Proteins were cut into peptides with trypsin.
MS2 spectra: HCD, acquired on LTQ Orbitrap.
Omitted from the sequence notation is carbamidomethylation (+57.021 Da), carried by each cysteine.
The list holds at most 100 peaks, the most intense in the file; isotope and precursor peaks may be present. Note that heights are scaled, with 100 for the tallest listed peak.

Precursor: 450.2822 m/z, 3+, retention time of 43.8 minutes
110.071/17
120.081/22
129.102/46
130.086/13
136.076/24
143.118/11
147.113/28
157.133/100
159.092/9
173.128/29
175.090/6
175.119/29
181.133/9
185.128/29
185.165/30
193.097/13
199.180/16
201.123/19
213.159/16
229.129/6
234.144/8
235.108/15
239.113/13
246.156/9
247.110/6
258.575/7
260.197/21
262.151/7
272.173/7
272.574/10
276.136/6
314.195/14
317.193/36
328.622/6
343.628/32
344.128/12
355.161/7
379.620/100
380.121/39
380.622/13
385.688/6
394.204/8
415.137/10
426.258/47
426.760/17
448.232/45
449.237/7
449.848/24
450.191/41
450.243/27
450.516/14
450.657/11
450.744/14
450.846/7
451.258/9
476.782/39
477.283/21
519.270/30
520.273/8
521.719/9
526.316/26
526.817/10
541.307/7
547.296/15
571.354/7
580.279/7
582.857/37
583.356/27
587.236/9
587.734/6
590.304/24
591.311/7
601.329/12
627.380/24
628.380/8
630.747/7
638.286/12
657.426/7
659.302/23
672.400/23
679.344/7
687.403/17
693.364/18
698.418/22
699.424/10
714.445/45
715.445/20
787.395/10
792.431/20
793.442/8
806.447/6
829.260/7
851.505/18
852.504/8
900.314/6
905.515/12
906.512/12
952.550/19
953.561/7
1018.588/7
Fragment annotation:
157.133 → a2
426.258 → y8²⁺
129.102 → y1-H2O
714.445 → y7
476.782 → y9²⁺
582.857 → y11²⁺
185.128 → b2
147.113 → y1
583.356 → y11²⁺ iso1
526.316 → y10²⁺
260.197 → y2
477.283 → y9²⁺ iso1
715.445 → y7 iso1
952.550 → y9
851.505 → y8
110.071 → imm(H)
426.760 → y8²⁺ iso1
130.086 → y1-NH3
526.817 → y10²⁺ iso1
852.504 → y8 iso1
953.561 → y9 iso1
657.426 → y6
Likeliest peptide: ALLVTHGGQVLLK (99%)
Modifications: none | Molecular formula: C62H109N17O16 | Theoretical neutral mass: 1347.8238 Da | Precursor mass error: +0.7 ppm | Matched intensity: 33% | Order taken from the database: A1-L2, G8-L11